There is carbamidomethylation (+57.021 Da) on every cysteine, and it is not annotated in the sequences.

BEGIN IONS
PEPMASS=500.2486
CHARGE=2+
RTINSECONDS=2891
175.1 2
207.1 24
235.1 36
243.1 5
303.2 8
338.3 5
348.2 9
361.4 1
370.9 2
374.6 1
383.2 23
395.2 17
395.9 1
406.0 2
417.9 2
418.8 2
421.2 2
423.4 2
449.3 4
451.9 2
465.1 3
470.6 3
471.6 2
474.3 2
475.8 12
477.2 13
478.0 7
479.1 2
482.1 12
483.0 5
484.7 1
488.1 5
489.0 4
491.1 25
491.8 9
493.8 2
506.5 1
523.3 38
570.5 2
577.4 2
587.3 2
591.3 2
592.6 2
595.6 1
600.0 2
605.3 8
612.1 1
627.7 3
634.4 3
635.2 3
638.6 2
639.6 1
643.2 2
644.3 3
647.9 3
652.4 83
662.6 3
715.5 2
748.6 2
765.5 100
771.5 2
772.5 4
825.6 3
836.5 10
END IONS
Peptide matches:
- YAIEQGYR - very high
Modified residues: none
Elemental formula: C45H66N12O14
Calculated mass: 998.4821 Da
Mass error: +0.5 ppm
Matched intensity: 70%
From protein: Oxidoreductase (NWMN_1678, A0A0H3KH77)
Position in protein: 34-41
Precursor neutral mass: 998.483 Da
Peaks accounted for: y1 175.1; a2 207.1; b2 235.1; y2 338.3; b3 348.2; y6^2 383.2; y3 395.2; a4 449.3; b4 477.2; y4 523.3; b5 605.3; b6-H2O 644.3; y5 652.4; y6-NH3 748.6; y6 765.5; b7 825.6; y7 836.5

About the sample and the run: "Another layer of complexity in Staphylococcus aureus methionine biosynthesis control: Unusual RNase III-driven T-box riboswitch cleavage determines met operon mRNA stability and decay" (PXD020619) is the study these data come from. The biological source of the sample is Staphylococcus aureus subsp. aureus str. Newman. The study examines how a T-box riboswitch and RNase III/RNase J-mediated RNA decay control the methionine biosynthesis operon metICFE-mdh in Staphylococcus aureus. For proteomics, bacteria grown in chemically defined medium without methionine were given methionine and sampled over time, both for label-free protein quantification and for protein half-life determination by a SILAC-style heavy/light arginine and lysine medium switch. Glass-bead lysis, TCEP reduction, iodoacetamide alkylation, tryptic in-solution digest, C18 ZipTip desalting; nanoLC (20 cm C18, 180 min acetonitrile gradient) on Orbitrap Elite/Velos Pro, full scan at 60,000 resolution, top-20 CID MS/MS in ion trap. The proteins were cleaved with trypsin. Spectra were acquired by CID fragmentation. The fragment scans are low resolution (about ±0.5 m/z).